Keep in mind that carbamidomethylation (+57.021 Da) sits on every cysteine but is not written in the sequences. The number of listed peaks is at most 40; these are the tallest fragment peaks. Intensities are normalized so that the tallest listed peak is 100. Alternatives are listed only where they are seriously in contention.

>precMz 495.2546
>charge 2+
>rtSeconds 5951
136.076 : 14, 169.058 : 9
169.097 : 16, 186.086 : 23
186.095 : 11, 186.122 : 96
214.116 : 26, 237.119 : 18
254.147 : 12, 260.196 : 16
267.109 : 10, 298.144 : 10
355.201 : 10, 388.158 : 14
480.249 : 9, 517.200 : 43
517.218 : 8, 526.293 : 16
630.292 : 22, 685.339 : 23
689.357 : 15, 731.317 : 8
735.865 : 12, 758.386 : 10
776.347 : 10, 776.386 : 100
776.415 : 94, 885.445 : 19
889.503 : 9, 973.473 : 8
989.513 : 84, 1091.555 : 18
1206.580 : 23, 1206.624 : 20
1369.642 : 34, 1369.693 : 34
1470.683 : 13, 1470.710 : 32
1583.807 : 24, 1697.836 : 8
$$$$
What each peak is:
776.386	y6
186.122	a2
517.200	SYHE internal
214.116	b2
526.293	y4
260.196	y2
689.357	y5
136.076	immonium Y
388.158	SYH internal
758.386	y6-H2O
ID: NVSYHEIK
Conf.: 99%
Next best: -
Calculated mass: 988.4978 Da
Explained intensity: 36%
Source protein: ATP-dependent zinc metalloprotease FtsH (ftsH, P71408)
Observed mass: 988.495 Da

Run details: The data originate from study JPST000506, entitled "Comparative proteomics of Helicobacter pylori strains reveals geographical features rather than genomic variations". The sample: organism: Helicobacter pylori. For digestion, trypsin was used.